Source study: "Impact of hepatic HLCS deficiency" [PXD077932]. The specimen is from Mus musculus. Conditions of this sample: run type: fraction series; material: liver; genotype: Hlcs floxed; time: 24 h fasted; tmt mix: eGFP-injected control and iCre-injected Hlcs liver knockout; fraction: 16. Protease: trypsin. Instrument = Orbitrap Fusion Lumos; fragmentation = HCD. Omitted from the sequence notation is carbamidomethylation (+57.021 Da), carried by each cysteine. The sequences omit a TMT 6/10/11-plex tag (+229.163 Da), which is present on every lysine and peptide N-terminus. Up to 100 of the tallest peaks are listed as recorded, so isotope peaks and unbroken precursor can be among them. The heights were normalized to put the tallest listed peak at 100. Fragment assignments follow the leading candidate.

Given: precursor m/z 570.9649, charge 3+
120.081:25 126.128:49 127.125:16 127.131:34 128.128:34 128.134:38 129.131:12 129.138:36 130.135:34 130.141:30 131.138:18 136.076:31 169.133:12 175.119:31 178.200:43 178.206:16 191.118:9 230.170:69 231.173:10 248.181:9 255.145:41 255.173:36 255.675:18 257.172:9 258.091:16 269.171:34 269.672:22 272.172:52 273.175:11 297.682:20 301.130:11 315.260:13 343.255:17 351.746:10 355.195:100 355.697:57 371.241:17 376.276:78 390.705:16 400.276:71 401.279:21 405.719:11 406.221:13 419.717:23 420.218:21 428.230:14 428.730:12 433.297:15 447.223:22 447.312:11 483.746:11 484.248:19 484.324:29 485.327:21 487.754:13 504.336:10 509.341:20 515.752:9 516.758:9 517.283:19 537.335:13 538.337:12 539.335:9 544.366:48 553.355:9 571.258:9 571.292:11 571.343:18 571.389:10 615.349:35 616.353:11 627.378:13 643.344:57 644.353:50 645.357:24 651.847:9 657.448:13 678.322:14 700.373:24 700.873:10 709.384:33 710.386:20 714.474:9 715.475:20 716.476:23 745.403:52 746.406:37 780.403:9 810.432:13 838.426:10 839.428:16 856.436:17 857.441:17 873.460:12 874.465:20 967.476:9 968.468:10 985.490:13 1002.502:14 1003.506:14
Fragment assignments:
355.195  b5²⁺
400.276  b2
230.170  tag ion
355.697  b5²⁺ M+1
745.403  y6
272.172  y2
126.128  reporter ion
255.145  y2-NH3
128.134  reporter ion
746.406  y6 M+1
129.138  reporter ion
127.131  reporter ion
130.135  reporter ion
269.171  b3²⁺
128.128  reporter ion
709.384  b5
175.119  y1
130.141  reporter ion
484.324  y4
419.717  b6²⁺
269.672  b3²⁺ M+1
401.279  b2 M+1
420.218  b6²⁺ M+1
710.386  b5 M+1
509.341  a3
297.682  b4²⁺
131.138  reporter ion
856.436  y7-NH3
857.441  y7-NH3 M+1
343.255  b1
371.241  y3
127.125  reporter ion
1003.506  y8 M+1
1002.502  y8
428.230  y7-H2O²⁺
810.432  a6
537.335  b3
315.260  a1
428.730  y7-H2O²⁺ M+1
873.460  y7
129.131  reporter ion
273.175  y2 M+1
483.746  b7²⁺
231.173  tag ion M+1
838.426  b6
Best match: LGHGDEQTCLVPR
Est. probability: 99%
PTMs: only the fixed ones
Molecular formula: C69[13C]4H120N21[15N]O23S
Bonds covered: 11 of 12
Source protein: Inhibitor of Bruton tyrosine kinase (Ibtk, Q6ZPR6)
Position in protein: 209-221
Protein's organism: Mus musculus
Order not fixed by the main ion series: T8-C9